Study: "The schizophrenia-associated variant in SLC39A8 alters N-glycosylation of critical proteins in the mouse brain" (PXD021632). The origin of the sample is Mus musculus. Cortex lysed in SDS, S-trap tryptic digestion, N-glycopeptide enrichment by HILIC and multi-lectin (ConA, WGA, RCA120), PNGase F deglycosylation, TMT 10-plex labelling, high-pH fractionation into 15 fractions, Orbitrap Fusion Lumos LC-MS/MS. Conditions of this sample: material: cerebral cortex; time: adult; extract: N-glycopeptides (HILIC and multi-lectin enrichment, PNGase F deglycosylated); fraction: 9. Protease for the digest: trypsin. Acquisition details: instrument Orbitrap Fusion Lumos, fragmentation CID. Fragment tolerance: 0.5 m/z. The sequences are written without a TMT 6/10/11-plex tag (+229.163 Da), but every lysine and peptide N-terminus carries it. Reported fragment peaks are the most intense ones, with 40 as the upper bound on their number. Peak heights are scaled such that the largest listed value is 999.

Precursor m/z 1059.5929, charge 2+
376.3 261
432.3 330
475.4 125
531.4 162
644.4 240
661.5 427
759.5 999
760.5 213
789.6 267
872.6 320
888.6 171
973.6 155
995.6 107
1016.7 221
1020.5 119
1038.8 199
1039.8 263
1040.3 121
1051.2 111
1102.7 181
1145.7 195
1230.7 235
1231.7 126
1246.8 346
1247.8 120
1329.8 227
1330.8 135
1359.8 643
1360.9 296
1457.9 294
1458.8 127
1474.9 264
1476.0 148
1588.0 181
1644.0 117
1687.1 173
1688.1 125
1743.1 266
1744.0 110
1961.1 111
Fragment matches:
376.3	y1
475.4	y2
661.5	y3
789.6	y4
888.6	y5
1016.7	y6
1145.7	y7
1246.8	y8
1359.8	y9
1474.9	y10
1588.0	y11
1687.1	y12
432.3	b2
531.4	b3
644.4	b4
759.5	b5
872.6	b6
973.6	b7
1102.7	b8
1230.7	b9
1329.8	b10
1457.9	b11
1644.0	b12
1743.1	b13
760.5	b5+i
1231.7	b9+i
1247.8	y8+i
1330.8	b10+i
1360.9	y9+i
1458.8	b11+i
1476.0	y10+i
1688.1	y12+i
1744.0	b13+i
Peptide: SDVIN[+0.9840]LTEQVQWVK, 0.99
PTMs: deamidation on N5 | Monoisotopic mass: 2117.1774 Da | Precursor mass error: -2.9 ppm | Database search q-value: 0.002 | Source protein: Leucyl-cystinyl aminopeptidase (Lnpep, Q8C129) | Location: 678-691